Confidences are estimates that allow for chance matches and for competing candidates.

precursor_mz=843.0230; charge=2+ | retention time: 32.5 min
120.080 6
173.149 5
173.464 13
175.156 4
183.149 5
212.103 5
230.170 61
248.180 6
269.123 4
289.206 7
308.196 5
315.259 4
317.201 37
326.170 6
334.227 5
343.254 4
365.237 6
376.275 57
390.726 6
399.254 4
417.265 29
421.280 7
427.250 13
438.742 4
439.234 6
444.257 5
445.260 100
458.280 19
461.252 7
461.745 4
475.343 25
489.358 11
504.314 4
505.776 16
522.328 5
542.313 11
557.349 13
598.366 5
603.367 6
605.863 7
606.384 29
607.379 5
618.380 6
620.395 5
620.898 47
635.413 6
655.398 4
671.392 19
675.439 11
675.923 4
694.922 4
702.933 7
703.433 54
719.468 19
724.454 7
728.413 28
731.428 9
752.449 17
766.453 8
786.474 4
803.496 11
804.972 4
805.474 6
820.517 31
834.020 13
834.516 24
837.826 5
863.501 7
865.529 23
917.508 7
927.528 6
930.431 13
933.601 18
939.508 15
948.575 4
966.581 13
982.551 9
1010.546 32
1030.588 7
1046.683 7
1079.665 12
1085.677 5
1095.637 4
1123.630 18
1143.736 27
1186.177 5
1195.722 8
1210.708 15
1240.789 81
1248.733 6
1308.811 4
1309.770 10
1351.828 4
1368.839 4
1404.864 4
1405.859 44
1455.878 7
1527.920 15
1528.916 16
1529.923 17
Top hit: [TMT6plex]-SQPPLLTLMVK[TMT6plex] 0.99
Mods: a TMT 6/10/11-plex tag on the N-terminus and a TMT 6/10/11-plex tag on K11; Molecular formula: C72[13C]8H139N15[15N]2O19S; Theoretical neutral mass: 1684.0363 Da; Share of listed intensity explained: 56%; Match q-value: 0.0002; Source protein: Trehalase (CTHT_0056580, G0SCB0); Organism: Chaetomium thermophilum; Observed mass: 1684.031 Da
Peak identities: b2 445.26 | y9 1240.79 | whole tag 230.17 | y1 376.28 | y9²⁺ 620.90 | b1 317.20 | y5 820.52 | y3 606.38 | a2 417.27 | y8 1143.74 | y2 475.34 | precursor-NH3²⁺ 834.52 | b6 865.53 | y4 719.47 | y6 933.60 | b5 752.45 | b9 1210.71 | precursor-H2O²⁺ 834.02 | b7 966.58 | b2-H2O 427.25 | b8 1079.67 | y5-NH3 803.50 | b3 542.31 | b10 1309.77 | a1 289.21 | internal-PPLL 421.28 | y7 1046.68 | a5 724.45 | internal-PPLLTL 635.41 | internal-PPLLT 522.33 | internal-PPL 308.20 | y10 1368.84 | b7-H2O 948.58 | y10-NH3 1351.83 | y10-H2O²⁺ 675.92

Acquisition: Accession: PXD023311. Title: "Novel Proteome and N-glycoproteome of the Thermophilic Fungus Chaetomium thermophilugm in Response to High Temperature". Sample source (organism): Thermochaetoides thermophila. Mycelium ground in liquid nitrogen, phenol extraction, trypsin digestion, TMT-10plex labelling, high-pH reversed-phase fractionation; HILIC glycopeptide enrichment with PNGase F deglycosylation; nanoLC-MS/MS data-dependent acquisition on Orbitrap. Sample conditions: strain: CGMCC 3.17990; material: mycelium; medium: CCM medium; time: 3 days growth; temperature: 30, 50 and 55 °C mixed in one TMT set; fraction: 15. Protein digestion was performed with trypsin. The instrument in this experiment was Q Exactive Plus; ions were fragmented by HCD.